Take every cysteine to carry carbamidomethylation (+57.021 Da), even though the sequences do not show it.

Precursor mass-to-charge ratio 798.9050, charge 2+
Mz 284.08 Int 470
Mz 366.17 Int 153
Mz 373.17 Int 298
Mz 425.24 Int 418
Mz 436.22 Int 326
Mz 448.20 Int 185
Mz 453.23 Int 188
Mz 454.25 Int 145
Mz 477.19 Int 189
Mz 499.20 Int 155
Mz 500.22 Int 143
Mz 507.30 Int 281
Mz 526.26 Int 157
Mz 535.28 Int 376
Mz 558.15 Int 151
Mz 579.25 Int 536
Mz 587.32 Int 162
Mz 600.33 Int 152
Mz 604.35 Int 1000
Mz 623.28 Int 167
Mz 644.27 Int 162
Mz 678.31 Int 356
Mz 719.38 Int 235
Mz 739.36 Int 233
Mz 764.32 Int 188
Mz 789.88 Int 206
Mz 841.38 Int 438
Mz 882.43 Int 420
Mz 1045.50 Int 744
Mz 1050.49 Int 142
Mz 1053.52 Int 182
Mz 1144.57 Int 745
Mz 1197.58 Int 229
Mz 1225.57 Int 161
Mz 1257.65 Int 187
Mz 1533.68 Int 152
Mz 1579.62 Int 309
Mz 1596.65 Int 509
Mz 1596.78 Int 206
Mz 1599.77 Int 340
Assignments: 436.22 [b5-17], 507.30 [y4], 535.28 [b6-17], 587.32 [y5-17], 604.35 [y5], 719.38 [y6], 882.43 [y7], 1045.50 [y8], 1144.57 [y9], 1257.65 [y10]
Potential peptides:
1) GPANLVYYDPNVFK [99%]
Modified residues: none; Molecular formula: C76H109N17O21; Calculated mass: 1595.7984 Da; Explained intensity: 38%; Protein match: Sperm microtubule associated protein 2-like (Spmap2l, Q9DA15); Position in protein: 423-436; Species: Mus musculus; Measured neutral mass: 1595.795 Da; Order taken from the database: G1-N4, N11-K14

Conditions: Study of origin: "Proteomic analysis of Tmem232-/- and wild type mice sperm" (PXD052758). The sample material stems from Mus musculus. Sample conditions: material: sperm from caudal epididymis; time: 8 weeks old; multiplexed genotypes: Tmem232 knockout and wild type. Digestion: trypsin. What were the spectra measured on? timsTOF Pro. Fragment m/z values are singly charged equivalents where a charge could be assigned, and as recorded otherwise.